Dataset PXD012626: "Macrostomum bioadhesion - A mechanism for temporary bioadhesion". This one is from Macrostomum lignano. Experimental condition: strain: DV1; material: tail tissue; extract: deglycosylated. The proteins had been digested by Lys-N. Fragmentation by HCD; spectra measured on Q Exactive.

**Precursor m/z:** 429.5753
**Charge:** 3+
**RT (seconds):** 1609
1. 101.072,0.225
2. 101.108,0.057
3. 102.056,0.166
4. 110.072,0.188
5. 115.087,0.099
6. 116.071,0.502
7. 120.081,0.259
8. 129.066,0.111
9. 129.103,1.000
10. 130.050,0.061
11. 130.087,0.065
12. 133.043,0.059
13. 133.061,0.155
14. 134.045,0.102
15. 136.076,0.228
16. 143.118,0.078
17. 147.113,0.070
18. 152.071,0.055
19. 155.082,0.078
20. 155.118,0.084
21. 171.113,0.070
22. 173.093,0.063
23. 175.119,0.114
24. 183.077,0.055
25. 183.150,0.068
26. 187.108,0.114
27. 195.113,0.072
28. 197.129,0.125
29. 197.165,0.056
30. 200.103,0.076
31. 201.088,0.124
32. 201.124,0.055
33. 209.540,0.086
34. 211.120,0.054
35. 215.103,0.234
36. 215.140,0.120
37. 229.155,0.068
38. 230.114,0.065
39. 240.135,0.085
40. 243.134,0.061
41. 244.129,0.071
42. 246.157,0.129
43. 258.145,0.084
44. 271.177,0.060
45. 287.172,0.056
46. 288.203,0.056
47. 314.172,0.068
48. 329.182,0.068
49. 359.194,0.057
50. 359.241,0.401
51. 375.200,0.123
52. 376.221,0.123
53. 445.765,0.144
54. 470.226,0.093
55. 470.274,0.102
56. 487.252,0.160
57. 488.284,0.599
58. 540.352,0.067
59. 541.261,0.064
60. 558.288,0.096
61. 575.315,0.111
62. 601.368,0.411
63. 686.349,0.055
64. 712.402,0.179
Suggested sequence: KETQAQLEARL - 99%
Elemental formula: C54H95N17O19; Error: +3.9 ppm; Share of listed intensity explained: 35%; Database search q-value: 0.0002; Observed mass: 1285.704 Da; Residues whose order the peaks leave open: K1-E2, R10-L11
Interpreted peaks:
- y4, 488.284
- y5, 601.368
- y3, 359.241
- imm(Q), 101.072
- y6-17, 712.402
- imm(E), 102.056
- b4, 487.252
- y4-18, 470.274
- b5, 558.288
- b4-17, 470.226
- b2-18, 240.135
- b2, 258.145
- b4^2, 244.129
- internal LEA, 314.172
- b5-17, 541.261
- y2-17, 271.177
- a1, 101.108
- b3, 359.194
- y2, 288.203
- b6, 686.349